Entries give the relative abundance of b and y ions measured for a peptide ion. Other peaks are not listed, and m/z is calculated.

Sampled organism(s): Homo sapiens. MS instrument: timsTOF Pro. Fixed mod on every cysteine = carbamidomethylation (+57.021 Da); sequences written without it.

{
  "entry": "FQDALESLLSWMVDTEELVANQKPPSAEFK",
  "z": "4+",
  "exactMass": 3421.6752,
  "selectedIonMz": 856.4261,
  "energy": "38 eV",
  "mzs": [575.282, 678.346, 704.325, 775.398, 791.357, 843.938, 894.462, 903.493, 904.441, 951.976, 1001.510, 1017.525, 1067.030, 1145.595, 1160.070, 1216.632, 1315.700, 1565.258],
  "intensities": [13, 47, 42, 100, 29, 70, 46, 6, 52, 35, 61, 26, 66, 82, 56, 44, 17, 6],
  "ion": ["b5", "y6", "b6", "y7", "b7", "y15^2", "y16^2", "y8", "b8", "y17^2", "y18^2", "b9", "y19^2", "y10", "y20^2", "y11", "y12", "b28^2"]
}

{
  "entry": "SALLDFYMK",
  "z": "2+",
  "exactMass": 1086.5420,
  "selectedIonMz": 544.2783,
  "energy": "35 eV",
  "mzs": [278.153, 441.217, 588.285, 703.312, 816.396, 929.480, 1000.517],
  "intensities": [53, 33, 71, 100, 72, 60, 29],
  "ion": ["y2", "y3", "y4", "y5", "y6", "y7", "y8"]
}

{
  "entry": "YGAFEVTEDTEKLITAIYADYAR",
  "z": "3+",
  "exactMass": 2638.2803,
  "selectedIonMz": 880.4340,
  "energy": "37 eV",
  "mzs": [409.219, 471.738, 568.240, 595.283, 667.309, 699.393, 742.351, 758.347, 871.431, 942.468, 986.997, 1101.052, 1174.586, 1238.616, 1526.821],
  "intensities": [85, 99, 66, 32, 85, 81, 100, 31, 70, 45, 91, 87, 75, 75, 60],
  "ion": ["y3", "y8^2", "b5", "y5", "b6", "y12^2", "b13^2", "y6", "y7", "y8", "y17^2", "y19^2", "y20^2", "y22^2", "y13"]
}

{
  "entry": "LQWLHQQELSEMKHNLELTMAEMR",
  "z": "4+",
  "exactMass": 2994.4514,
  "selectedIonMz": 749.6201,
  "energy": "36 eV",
  "mzs": [242.150, 428.229, 435.202, 467.748, 506.239, 532.270, 541.313, 604.294, 637.280, 672.824, 738.327, 851.411, 910.429, 934.489, 980.454, 1093.538, 1345.657],
  "intensities": [70, 13, 30, 72, 66, 100, 49, 59, 34, 58, 71, 43, 74, 51, 79, 46, 20],
  "ion": ["b2", "b3", "y3", "b7^2", "y4", "b8^2", "b4", "y10^2", "y5", "y11^2", "y6", "y7", "y15^2", "b7", "y8", "y9", "b22^2"]
}

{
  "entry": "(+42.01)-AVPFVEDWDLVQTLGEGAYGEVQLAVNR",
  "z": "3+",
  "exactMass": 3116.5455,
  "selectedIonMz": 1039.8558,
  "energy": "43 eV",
  "mzs": [388.230, 457.245, 459.267, 572.352, 788.410, 799.478, 800.383, 902.963, 928.521, 985.543, 1148.606, 1276.664, 1404.696, 1462.729],
  "intensities": [47, 60, 60, 55, 90, 9, 43, 53, 67, 11, 41, 100, 38, 25],
  "ion": ["y3", "b4", "y4", "y5", "y15^2", "y7", "b7", "y17^2", "y8", "y9", "y10", "y12", "y25^2", "y14"]
}

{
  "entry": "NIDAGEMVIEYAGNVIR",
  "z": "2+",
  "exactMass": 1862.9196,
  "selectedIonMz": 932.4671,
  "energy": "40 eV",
  "mzs": [343.161, 387.271, 414.198, 471.220, 501.314, 558.336, 600.262, 629.373, 731.303, 792.436, 830.371, 921.479, 943.455, 1034.563, 1133.631, 1264.672, 1450.736, 1477.663],
  "intensities": [40, 84, 95, 85, 77, 41, 100, 39, 77, 41, 38, 53, 46, 53, 78, 91, 67, 60],
  "ion": ["b3", "y3", "b4", "b5", "y4", "y5", "b6", "y6", "b7", "y7", "b8", "y8", "b9", "y9", "y10", "y11", "y13", "b14"]
}

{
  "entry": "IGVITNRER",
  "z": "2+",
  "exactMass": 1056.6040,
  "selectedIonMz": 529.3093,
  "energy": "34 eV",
  "mzs": [304.162, 383.265, 460.263, 574.306, 675.353, 754.457, 788.437, 883.500, 887.506, 944.527],
  "intensities": [100, 68, 33, 9, 73, 80, 94, 49, 67, 62],
  "ion": ["y2", "b4", "y3", "y4", "y5", "b7", "y6", "b8", "y7", "y8"]
}

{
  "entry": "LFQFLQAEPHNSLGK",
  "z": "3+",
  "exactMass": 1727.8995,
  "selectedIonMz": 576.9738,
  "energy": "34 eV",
  "mzs": [317.218, 328.180, 376.706, 389.218, 404.250, 476.746, 518.293, 597.317, 606.314, 649.371, 655.352, 752.405, 777.429, 808.415, 881.448, 952.485, 1080.543, 1193.627, 1340.696],
  "intensities": [38, 91, 70, 45, 44, 60, 50, 74, 30, 66, 55, 100, 45, 76, 24, 51, 13, 23, 6],
  "ion": ["y3", "y6^2", "y7^2", "b3", "y4", "y9^2", "y5", "y11^2", "b10^2", "b5", "y6", "y7", "b6", "y14^2", "y8", "y9", "y10", "y11", "y12"]
}

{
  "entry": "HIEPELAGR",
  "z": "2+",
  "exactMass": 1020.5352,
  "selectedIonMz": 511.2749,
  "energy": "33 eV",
  "mzs": [251.150, 303.178, 380.193, 416.262, 545.304, 606.288, 642.357, 771.400, 790.409, 884.484],
  "intensities": [64, 62, 65, 65, 35, 51, 100, 70, 28, 38],
  "ion": ["b2", "y3", "b3", "y4", "y5", "b5", "y6", "y7", "b7", "y8"]
}

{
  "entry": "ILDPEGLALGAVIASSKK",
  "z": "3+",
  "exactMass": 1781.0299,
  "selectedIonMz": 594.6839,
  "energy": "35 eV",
  "mzs": [275.208, 342.202, 362.240, 449.272, 520.309, 625.319, 633.393, 720.925, 732.461, 738.403, 803.499, 809.440, 860.520, 973.604, 979.546, 1044.641, 1214.747],
  "intensities": [57, 46, 23, 31, 100, 44, 36, 65, 24, 42, 25, 25, 37, 28, 12, 30, 12],
  "ion": ["y2", "b3", "y3", "y4", "y5", "b6", "y6", "y15^2", "y7", "b7", "y8", "b8", "y9", "y10", "b10", "y11", "y13"]
}

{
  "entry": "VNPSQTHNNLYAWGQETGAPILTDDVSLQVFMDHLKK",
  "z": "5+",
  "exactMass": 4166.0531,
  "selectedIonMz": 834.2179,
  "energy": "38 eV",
  "mzs": [275.208, 496.731, 525.351, 526.262, 634.805, 640.378, 670.323, 673.368, 722.903, 763.363, 764.369, 771.418, 837.930, 855.903, 888.453, 918.487, 920.424, 944.995, 992.454, 999.459, 1001.538, 1017.555, 1050.064, 1105.538, 1114.093, 1145.614, 1164.617, 1229.138, 1268.602, 1321.678, 1345.730],
  "intensities": [30, 56, 29, 13, 49, 100, 44, 61, 52, 67, 72, 41, 54, 66, 26, 44, 64, 77, 59, 68, 18, 37, 41, 56, 60, 38, 11, 25, 43, 43, 42],
  "ion": ["y2", "b9^2", "y4", "b5", "b11^2", "y5", "b12^2", "y11^2", "y12^2", "b13^2", "b7", "y6", "y14^2", "b15^2", "y15^2", "y7", "b16^2", "y16^2", "b9", "b18^2", "y17^2", "y8", "y18^2", "b10", "y20^2", "y9", "y21^2", "y22^2", "b11", "y24^2", "y11"]
}

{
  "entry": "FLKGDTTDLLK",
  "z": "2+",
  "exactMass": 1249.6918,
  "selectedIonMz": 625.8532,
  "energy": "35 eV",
  "mzs": [389.255, 488.308, 561.303, 589.356, 690.403, 763.398, 805.430, 862.452, 878.425, 990.547],
  "intensities": [29, 86, 64, 63, 62, 44, 54, 62, 30, 100],
  "ion": ["b3", "y4", "b5", "y5", "y6", "b7", "y7", "y8", "b8", "y9"]
}

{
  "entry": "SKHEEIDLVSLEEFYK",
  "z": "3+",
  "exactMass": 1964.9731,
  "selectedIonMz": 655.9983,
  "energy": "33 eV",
  "mzs": [310.176, 526.275, 586.287, 715.330, 828.414, 839.389, 915.446, 952.473, 1014.514],
  "intensities": [64, 57, 100, 26, 26, 35, 61, 50, 40],
  "ion": ["y2", "b9^2", "y4", "y5", "y6", "b7", "y7", "b8", "y8"]
}

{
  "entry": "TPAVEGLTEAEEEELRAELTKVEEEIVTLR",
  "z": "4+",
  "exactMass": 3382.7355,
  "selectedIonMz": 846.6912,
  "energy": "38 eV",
  "mzs": [199.108, 270.145, 369.213, 488.319, 494.769, 498.256, 555.277, 601.403, 608.351, 658.875, 668.361, 715.417, 730.446, 769.409, 859.488, 898.452, 988.531, 1014.570, 1034.508, 1079.092, 1085.031, 1087.599, 1098.531, 1149.079, 1243.653, 1308.174, 1316.742, 1358.698, 1429.826],
  "intensities": [100, 38, 37, 71, 69, 43, 15, 30, 35, 35, 36, 46, 51, 25, 46, 46, 66, 46, 46, 37, 33, 35, 30, 28, 84, 24, 5, 19, 17],
  "ion": ["b2", "b3", "b4", "y4", "y8^2", "b5", "b6", "y5", "y10^2", "y11^2", "b7", "y12^2", "y6", "b8", "y7", "b9", "y8", "y17^2", "b19^2", "y18^2", "b20^2", "y9", "b11", "b21^2", "y21^2", "y22^2", "y11", "y23^2", "y12"]
}